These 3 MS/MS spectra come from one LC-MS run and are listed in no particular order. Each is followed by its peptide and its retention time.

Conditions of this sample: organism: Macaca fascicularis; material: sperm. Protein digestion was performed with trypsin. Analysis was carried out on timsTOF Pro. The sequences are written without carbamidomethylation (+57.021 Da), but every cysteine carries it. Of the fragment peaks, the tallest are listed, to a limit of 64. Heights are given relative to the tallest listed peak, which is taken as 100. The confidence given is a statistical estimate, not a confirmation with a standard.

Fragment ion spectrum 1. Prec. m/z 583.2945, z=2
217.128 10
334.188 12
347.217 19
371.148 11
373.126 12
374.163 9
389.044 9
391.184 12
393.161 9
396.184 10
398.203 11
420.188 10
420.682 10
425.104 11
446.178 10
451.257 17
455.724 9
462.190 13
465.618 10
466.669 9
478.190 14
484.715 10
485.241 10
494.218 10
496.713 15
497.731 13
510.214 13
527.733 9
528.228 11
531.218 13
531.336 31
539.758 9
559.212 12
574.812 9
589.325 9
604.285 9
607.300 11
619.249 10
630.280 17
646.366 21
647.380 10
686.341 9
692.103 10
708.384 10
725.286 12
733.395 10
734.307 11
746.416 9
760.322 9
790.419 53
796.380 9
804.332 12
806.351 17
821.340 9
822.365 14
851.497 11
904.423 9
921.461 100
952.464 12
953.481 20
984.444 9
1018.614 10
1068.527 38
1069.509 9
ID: PFMGSDVSVVK - high
Annotation: 217.128 -> a2, 531.336 -> y5, 646.366 -> y6, 733.395 -> y7, 734.307 -> b7, 790.419 -> y8, 821.340 -> b8, 904.423 -> y9-NH3, 921.461 -> y9, 1068.527 -> y10
tR = 59.8 min

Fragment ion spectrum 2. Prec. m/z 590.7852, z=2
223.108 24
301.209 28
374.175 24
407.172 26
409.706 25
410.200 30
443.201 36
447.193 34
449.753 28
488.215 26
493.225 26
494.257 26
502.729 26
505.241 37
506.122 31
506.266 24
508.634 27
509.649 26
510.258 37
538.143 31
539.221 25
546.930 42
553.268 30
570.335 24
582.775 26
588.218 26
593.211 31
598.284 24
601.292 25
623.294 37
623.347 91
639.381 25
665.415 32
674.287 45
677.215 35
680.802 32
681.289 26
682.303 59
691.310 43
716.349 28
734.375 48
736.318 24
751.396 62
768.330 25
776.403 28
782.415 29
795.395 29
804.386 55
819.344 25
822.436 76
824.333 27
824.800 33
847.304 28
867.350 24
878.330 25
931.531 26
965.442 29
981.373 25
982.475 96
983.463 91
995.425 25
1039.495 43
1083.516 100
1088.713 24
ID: PTCAQLFTSR - high
Annotation: 493.225 -> y4-NH3, 510.258 -> y4, 623.347 -> y5, 734.375 -> y6-NH3, 751.396 -> y6, 822.436 -> y7, 965.442 -> y8-NH3, 982.475 -> y8, 1083.516 -> y9
tR = 50.6 min

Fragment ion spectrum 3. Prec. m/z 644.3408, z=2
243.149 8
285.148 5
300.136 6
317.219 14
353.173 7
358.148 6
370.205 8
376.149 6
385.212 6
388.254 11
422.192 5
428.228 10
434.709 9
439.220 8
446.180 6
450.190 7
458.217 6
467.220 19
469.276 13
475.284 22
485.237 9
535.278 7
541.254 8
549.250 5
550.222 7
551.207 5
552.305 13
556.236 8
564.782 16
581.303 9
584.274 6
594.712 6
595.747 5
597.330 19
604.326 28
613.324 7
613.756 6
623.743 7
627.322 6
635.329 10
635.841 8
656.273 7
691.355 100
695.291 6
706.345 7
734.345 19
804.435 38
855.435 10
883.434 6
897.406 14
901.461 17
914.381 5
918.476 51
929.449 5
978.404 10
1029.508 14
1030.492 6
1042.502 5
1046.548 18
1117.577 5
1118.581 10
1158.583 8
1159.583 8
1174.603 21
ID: LGAQNLSESAAVK - high
Annotation: 317.219 -> y3, 353.173 -> b4-NH3, 370.205 -> b4, 388.254 -> y4, 467.220 -> b5-NH3, 475.284 -> y5, 597.330 -> b6, 604.326 -> y6, 635.329 -> parent-H2O^2, 635.841 -> parent-NH3^2, 691.355 -> y7, 804.435 -> y8, 901.461 -> y9-NH3, 918.476 -> y9, 1029.508 -> y10-NH3, 1042.502 -> b11, 1046.548 -> y10, 1117.577 -> y11, 1174.603 -> y12
tR = 16.6 min